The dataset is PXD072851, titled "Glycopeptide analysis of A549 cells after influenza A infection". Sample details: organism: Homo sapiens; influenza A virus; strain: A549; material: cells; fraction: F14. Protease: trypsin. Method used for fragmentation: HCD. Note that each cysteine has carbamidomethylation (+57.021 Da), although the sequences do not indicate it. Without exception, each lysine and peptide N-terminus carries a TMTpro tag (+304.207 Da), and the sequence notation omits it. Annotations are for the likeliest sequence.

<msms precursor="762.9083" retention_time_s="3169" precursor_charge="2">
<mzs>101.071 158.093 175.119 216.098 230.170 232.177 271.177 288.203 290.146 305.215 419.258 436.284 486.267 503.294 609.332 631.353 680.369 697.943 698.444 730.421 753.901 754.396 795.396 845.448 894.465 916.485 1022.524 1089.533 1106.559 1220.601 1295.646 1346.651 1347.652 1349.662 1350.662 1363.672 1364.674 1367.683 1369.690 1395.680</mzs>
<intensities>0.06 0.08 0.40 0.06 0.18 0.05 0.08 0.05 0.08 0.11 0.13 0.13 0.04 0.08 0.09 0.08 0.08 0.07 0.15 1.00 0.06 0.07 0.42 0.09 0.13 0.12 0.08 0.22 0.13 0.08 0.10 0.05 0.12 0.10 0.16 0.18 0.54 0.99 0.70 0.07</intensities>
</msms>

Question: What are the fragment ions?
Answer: 101.071 -> Imm-Q, 158.093 -> y1-17, 175.119 -> y1, 216.098 -> internal-QS, 271.177 -> y2-17, 288.203 -> y2, 305.215 -> whole tag, 419.258 -> b1, 486.267 -> y4-17, 503.294 -> y4, 609.332 -> b2, 631.353 -> y5, 680.369 -> b3, 730.421 -> y6, 753.901 -> p-18^2, 754.396 -> p-17^2, 795.396 -> b4, 845.448 -> y7, 894.465 -> b5, 916.485 -> y8, 1022.524 -> b6, 1089.533 -> y9-17, 1106.559 -> y9

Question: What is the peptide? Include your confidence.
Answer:
1) NW[Trp->Kynurenin]ADVQSQLR (prob. 90%)

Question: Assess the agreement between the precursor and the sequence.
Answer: Error in ppm: +0.2 (calculated m/z 762.9081).